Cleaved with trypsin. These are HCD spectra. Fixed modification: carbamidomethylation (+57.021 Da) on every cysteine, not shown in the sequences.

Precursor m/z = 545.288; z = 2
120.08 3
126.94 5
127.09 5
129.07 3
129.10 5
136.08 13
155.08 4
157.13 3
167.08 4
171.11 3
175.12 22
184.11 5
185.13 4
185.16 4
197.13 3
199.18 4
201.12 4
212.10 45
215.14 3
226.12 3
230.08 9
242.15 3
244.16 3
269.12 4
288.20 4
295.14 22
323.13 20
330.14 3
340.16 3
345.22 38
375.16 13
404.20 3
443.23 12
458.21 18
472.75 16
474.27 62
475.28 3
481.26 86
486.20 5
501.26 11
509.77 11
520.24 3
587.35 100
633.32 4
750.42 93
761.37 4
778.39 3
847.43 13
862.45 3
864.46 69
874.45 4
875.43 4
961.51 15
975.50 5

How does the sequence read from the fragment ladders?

Since the precursor at m/z 545.288 has charge 2+, its neutral mass is 1088.561 Da.

y series, C-terminal residue first, counted from water plus a proton (19.018):
y1 175.12: +156.10 = R
y2 288.20: +113.08 = L/I
y3 345.22: +57.02 = G
y4 474.27: +129.05 = E
y5 587.35: +113.08 = L/I
y6 750.42: +163.07 = Y
y7 864.46: +114.04 = N
y8 961.51: +97.05 = P
Beyond the last y ion, up to the whole peptide (MH+): 128.06 = tentatively Q, or A + G, order unknown

The b ions, taken from the N-terminus, build up from a proton (1.007):
b ion 129.07: +128.06 = tentatively Q, or A + G, order unknown
b ion 226.12: +97.05 = P
b ion 340.16: +114.04 = N

Together the steps give [128.06]PNYLEGLR, with each open stretch written as its mass. Any L could be I.

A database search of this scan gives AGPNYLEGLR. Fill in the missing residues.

- AG: calculated 128.059, observed 128.06
Its calculated mass is 1088.561 Da, and the precursor gives 1088.561.

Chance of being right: 0.99
Labelled peaks: y5 at 587.35, y6 at 750.42, y8++ at 481.26, y7 at 864.46, y4 at 474.27, internal PN at 212.10, y3 at 345.22, y1 at 175.12, b4-NH3 at 323.13, y8-NH3++ at 472.75, y8 at 961.51, Imm-Y at 136.08, y7-NH3 at 847.43, internal PNY at 375.16, y9++ at 509.77, y9-NH3++ at 501.26, b5-NH3 at 486.20, internal PN-CO at 184.11, internal GP-CO at 127.09, y2 at 288.20, internal GPN at 269.12, internal GP at 155.08, b3 at 226.12, internal NYLE at 520.24, b2 at 129.07, b4 at 340.16, internal GL at 171.11